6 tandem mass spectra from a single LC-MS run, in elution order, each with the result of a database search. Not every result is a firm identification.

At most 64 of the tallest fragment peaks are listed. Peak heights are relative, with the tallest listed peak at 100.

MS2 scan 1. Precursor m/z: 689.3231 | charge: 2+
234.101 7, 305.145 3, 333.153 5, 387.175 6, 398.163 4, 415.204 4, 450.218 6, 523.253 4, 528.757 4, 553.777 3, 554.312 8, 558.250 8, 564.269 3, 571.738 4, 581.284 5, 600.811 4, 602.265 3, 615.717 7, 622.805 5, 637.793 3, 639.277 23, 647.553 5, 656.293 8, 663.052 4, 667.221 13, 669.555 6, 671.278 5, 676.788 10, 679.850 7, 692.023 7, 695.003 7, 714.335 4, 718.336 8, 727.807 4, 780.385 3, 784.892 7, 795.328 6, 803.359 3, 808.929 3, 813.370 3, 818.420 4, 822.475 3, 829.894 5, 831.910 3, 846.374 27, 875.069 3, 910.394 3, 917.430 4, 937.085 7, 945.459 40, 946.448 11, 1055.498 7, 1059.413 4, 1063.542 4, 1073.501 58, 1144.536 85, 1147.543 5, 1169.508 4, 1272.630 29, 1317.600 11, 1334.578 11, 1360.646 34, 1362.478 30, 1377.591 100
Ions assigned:
y3 305.145
y7 718.336
b7 846.374
b9-H2O 1055.498
b9 1073.501
b10 1144.536
Candidate sequences: {"SRWETGEVQAQS": "65%"}
Precursor neutral mass: 1376.632 Da

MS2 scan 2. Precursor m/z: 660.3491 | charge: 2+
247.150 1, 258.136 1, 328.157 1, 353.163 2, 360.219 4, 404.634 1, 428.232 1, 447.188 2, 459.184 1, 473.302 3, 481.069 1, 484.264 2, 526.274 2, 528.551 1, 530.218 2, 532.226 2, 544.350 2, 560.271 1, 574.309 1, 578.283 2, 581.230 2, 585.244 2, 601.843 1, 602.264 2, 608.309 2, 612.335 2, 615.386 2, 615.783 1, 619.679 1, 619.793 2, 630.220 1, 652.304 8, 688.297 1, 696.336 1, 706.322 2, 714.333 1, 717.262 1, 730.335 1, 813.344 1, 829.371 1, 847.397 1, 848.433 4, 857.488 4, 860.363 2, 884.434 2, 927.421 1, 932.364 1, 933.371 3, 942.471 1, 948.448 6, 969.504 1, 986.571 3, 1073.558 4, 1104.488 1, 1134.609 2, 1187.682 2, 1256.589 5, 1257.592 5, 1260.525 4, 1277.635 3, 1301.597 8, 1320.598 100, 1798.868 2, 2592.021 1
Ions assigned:
y3 360.219
y4 473.302
y5 544.350
y6 615.386
b6-NH3 688.297
b8-H2O 829.371
b8 847.397
y8 857.488
b9-H2O 942.471
y9-NH3 969.504
y10 1073.558
Candidate sequences: {"FVSENQAALKVN": "90%"}
Precursor neutral mass: 1318.684 Da
Termini: one end was not made by the enzyme

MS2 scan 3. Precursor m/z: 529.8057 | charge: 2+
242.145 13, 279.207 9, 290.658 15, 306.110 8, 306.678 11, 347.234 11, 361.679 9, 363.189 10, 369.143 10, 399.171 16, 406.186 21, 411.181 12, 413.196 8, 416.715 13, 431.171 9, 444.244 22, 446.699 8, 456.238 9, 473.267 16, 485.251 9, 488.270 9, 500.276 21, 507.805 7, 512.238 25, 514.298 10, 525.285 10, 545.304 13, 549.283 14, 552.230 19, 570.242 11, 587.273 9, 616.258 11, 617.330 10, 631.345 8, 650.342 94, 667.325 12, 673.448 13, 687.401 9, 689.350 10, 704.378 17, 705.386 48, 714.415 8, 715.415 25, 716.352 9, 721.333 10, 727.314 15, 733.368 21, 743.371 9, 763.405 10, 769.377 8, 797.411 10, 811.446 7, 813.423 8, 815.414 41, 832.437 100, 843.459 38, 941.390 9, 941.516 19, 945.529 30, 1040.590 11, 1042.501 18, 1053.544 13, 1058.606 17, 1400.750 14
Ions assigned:
y3 347.234
y8++ 473.267
y6 704.378
b7 813.423
y7-NH3 815.414
y7 832.437
b8 941.516
y8 945.529
precursor 1058.606
Candidate sequences: {"LLQEEVTKV": "99%"}
Precursor neutral mass: 1057.597 Da
Termini: one end was not made by the enzyme

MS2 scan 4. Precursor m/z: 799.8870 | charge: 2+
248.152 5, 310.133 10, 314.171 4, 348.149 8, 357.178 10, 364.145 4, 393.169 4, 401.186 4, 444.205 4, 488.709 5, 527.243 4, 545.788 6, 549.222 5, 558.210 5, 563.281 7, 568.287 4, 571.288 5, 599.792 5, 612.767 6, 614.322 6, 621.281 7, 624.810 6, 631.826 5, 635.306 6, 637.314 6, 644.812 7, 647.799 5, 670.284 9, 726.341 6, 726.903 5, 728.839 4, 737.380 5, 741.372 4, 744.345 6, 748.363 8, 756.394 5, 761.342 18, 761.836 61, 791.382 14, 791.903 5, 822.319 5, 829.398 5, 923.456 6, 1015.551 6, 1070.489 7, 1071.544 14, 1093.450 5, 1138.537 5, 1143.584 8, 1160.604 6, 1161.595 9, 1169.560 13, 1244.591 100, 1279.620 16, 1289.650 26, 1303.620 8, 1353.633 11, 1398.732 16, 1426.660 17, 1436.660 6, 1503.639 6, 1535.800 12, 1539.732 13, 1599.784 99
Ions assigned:
b3 348.149
y14++ 726.341
precursor-NH3++ 791.382
b11-H2O 1071.544
y11 1138.537
b12-NH3 1143.584
b12 1160.604
b13 1289.650
Candidate sequences: {"FEALKEGGGSLAEYQ": "70%"}
Precursor neutral mass: 1597.759 Da

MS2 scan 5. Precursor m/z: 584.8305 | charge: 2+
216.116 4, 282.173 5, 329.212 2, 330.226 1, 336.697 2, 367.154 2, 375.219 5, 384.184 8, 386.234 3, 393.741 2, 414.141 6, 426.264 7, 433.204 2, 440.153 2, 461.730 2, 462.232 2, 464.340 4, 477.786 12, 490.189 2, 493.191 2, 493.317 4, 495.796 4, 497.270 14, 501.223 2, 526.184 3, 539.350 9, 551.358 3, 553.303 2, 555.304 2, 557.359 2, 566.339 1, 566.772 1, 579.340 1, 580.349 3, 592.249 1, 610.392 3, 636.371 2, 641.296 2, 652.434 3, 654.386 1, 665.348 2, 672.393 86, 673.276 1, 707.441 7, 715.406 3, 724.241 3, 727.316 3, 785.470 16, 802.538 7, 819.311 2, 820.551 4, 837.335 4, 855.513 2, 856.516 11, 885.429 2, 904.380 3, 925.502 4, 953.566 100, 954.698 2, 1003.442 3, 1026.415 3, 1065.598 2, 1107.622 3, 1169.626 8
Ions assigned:
y6++ 336.697
b4-NH3 367.154
y3 375.219
b4 384.184
b5 497.270
int(PISKI) 539.350
y6-H2O 654.386
y6 672.393
y7 785.470
y8 856.516
y9 953.566
Candidate sequences: {"SQPALPISKID": "99%"}
Precursor neutral mass: 1167.646 Da
Termini: one end was not made by the enzyme

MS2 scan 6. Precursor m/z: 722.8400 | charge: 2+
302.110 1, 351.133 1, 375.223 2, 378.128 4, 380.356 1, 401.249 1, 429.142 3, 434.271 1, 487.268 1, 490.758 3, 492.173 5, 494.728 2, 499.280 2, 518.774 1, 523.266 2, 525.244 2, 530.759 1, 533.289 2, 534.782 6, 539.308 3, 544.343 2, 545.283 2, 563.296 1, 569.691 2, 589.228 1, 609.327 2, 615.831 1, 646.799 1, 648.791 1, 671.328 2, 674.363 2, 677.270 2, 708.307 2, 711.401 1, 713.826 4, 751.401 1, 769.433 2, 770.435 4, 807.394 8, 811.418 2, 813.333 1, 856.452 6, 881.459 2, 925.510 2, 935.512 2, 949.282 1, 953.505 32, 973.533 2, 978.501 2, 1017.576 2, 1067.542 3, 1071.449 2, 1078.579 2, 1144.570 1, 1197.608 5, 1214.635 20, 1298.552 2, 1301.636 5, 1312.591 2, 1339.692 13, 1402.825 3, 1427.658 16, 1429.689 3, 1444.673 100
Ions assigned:
y3 375.223
b3 378.128
b4 492.173
y5 533.289
b5 589.228
precursor-H2O++ 713.826
y7-H2O 751.401
y7 769.433
y8 856.452
y9-H2O 935.512
y9 953.505
y10 1067.542
y11-NH3 1197.608
y11 1214.635
b12 1298.552
y12-NH3 1312.591
precursor 1444.673
Candidate sequences: {"DDFNPSVHASLDK": "99%"}
Precursor neutral mass: 1443.665 Da
Termini: one end was not made by the enzyme

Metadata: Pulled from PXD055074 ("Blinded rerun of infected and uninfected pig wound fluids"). The sample is from Sus scrofa domesticus. Sample conditions: material: wound fluid from dressing; time: 24 hours post infection (day 1); extract: endogenous peptides (30 kDa filtrate). The proteins had been digested by trypsin. The peptides were measured on timsTOF HT.